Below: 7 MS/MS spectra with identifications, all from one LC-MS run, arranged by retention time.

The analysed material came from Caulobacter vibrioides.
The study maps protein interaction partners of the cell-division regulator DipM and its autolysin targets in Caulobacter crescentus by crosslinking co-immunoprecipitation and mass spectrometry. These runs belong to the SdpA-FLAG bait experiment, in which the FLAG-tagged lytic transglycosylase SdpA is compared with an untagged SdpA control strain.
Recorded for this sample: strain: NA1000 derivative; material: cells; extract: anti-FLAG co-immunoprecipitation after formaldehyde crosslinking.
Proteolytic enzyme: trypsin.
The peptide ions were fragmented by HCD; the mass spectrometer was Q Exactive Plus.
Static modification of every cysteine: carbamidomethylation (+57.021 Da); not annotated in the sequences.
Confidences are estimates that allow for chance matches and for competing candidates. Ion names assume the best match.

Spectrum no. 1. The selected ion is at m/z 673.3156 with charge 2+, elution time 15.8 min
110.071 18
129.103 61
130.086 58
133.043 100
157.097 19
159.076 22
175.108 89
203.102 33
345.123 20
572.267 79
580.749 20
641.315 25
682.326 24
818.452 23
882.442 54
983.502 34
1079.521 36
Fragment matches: 129.103: y1-H2O | 130.086: y1-NH3 | 133.043: Imm-C(cam) | 157.097: internal GV | 159.076: internal TG | 175.108: a2 | 203.102: b2 | 345.123: b3-H2O | 572.267: y9++ | 641.315: prec-CH4SO++ | 818.452: y7-CH4SO | 882.442: y7 | 983.502: y8
First choice: TTCTGVEM(ox)FRK - 0.90
PTMs: oxidation on M8
Explained intensity: 86%
Observed mass: 1344.617 Da
Order taken from the database: G5-K11

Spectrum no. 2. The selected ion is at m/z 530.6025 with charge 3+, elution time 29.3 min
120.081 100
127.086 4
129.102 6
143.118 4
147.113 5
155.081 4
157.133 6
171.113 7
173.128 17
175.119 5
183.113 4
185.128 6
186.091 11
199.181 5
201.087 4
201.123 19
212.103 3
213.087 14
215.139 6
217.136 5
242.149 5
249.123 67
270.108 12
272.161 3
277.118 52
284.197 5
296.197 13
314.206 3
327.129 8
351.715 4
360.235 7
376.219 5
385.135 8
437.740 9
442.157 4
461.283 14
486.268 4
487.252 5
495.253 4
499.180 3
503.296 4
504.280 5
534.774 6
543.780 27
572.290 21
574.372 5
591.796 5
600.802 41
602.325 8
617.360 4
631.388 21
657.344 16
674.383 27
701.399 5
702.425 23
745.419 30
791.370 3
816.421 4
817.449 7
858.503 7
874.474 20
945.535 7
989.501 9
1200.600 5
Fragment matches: 120.081: Imm-F | 127.086: internal GP-CO | 129.102: y1-H2O | 143.118: internal IG-CO | 147.113: y1 | 155.081: internal GP | 171.113: internal IG | 212.103: internal GGP | 213.087: internal PD | 215.139: internal LT | 242.149: internal AGL | 249.123: a2 | 270.108: internal GPD | 272.161: internal GLT | 277.118: b2 | 327.129: internal GGPD | 351.715: y7++ | 360.235: y3 | 385.135: internal PDGD | 437.740: y9++ | 461.283: y4 | 495.253: y10++ | 534.774: y11-H2O++ | 543.780: y11++ | 572.290: y12++ | 574.372: y5 | 591.796: y13-H2O++ | 600.802: y13++ | 631.388: y6 | 657.344: y14++ | 702.425: y7 | 817.449: y8 | 874.474: y9 | 989.501: y10 | 1200.600: y13
First choice: FEIGGPDGDAGLTGRK - 0.99
PTMs: none
Explained intensity: 71%
Observed mass: 1588.786 Da
Order taken from the database: F1-E2, G14-R15
Likely interfering peptide: LSIAGIQQTK, 2+, precursor 529.81. Ions: 201.123: b2 | 314.206: b3 | 376.219: y3 | 504.280: y4 | 617.360: y5 | 674.383: y6 | 745.419: y7 | 858.503: y8 | 945.535: y9

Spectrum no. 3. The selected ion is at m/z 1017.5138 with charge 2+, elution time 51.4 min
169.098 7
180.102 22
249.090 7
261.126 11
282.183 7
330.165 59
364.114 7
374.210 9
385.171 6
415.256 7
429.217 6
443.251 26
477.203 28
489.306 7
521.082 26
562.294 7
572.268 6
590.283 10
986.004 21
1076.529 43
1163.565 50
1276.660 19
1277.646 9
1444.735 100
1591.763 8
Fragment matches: 169.098: internal PA | 261.126: internal LM(ox) | 282.183: internal PAL | 330.165: b3 | 374.210: internal ILM(ox) | 415.256: y4-NH3 | 429.217: internal LM(ox)PA | 443.251: b4 | 489.306: y5 | 562.294: a5 | 572.268: b5-H2O | 590.283: b5 | 1076.529: y10 | 1163.565: y11 | 1276.660: y12 | 1444.735: y14 | 1591.763: y15
First choice: TDILM(ox)PALSPTMEEGTLAK - 0.90
PTMs: oxidation on M5
Explained intensity: 75%
Observed mass: 2033.013 Da
Order taken from the database: T1-I3, P6-A7, P10-E14, G15-K19

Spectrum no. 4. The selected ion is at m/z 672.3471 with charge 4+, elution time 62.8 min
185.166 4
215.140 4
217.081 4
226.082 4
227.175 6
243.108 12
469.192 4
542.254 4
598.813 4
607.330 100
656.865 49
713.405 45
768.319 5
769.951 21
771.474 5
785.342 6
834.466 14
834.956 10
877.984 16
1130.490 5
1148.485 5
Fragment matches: 217.081: internal SE | 226.082: b2-NH3 | 227.175: internal IL | 243.108: b2 | 542.254: b5 | 598.813: y10-NH3++ | 607.330: y10++ | 656.865: y11++ | 713.405: y12++ | 768.319: b7-NH3 | 769.951: y13++ | 771.474: y6 | 785.342: b7 | 834.466: y14++ | 877.984: y15++ | 1148.485: b10
First choice: NQGLEENFSEILVPTEDVVEIRR - 0.90
PTMs: none
Explained intensity: 92%
Observed mass: 2685.359 Da
Order taken from the database: N1-Q2, G3-E5, E6-N7, P14-D17, V18-R23

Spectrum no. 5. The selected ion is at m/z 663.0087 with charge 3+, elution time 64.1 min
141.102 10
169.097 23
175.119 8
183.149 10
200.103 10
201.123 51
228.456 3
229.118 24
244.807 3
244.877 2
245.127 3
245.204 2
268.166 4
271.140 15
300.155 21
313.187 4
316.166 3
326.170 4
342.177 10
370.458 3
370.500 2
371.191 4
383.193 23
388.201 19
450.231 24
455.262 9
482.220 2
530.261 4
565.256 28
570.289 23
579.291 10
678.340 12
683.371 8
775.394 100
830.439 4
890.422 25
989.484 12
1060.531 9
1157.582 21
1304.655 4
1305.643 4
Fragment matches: 141.102: internal PA-CO | 169.097: internal PA | 175.119: y1 | 200.103: internal AQ | 201.123: a2 | 229.118: b2 | 245.127: y2-NH3 | 268.166: internal PAV | 271.140: internal AAQ | 300.155: b3 | 313.187: internal QAI | 316.166: internal FPA | 326.170: internal DPL | 342.177: internal AAQA | 371.191: b4 | 383.193: internal PAVD | 388.201: y7++ | 450.231: y4 | 482.220: b5-NH3 | 565.256: y5 | 570.289: b6 | 579.291: y11++ | 678.340: y6 | 683.371: b7 | 775.394: y7 | 830.439: b8 | 890.422: y8 | 989.484: y9 | 1060.531: y10 | 1157.582: y11 | 1304.655: y12
First choice: DIAAQAIFPAVDPLDSTSR - 0.99
PTMs: none
Explained intensity: 92%
Observed mass: 1986.004 Da
Order taken from the database: D1-I2, Q5-A6, S16-S18

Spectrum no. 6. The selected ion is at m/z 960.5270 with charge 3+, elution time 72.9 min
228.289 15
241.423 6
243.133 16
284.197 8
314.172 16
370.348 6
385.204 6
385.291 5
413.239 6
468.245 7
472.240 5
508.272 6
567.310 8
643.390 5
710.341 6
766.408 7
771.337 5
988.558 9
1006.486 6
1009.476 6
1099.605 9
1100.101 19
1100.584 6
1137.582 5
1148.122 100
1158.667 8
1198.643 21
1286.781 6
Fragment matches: 243.133: internal LE | 284.197: b3 | 314.172: internal ALE | 413.239: b4 | 567.310: b6-H2O | 643.390: y7 | 988.558: y10 | 1099.605: y22++ | 1100.101: y22++ iso1 | 1148.122: y23++ | 1158.667: y12 | 1198.643: y24++
First choice: VALEATPPELASDIADKGIMLTGGGALLR - 0.90
PTMs: none
Explained intensity: 69%
Observed mass: 2878.559 Da
Order taken from the database: V1-L3, P8-K17, G18-I19, M20-T22, G23-R29

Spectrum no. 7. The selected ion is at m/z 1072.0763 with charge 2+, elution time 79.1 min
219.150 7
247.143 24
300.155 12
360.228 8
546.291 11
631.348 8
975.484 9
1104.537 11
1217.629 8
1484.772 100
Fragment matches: 219.150: a2 | 247.143: b2 | 300.155: internal LAD | 360.228: b3 | 546.291: b5 | 631.348: y7 | 975.484: y11 | 1104.537: y12 | 1217.629: y13 | 1484.772: y16
First choice: FVLADIPGLIEGASEGAGLGTR - 0.90
PTMs: none
Explained intensity: 100%
Observed mass: 2142.138 Da
Order taken from the database: F1-V2, A4-D5, P7-L9, G12-E15, G16-R22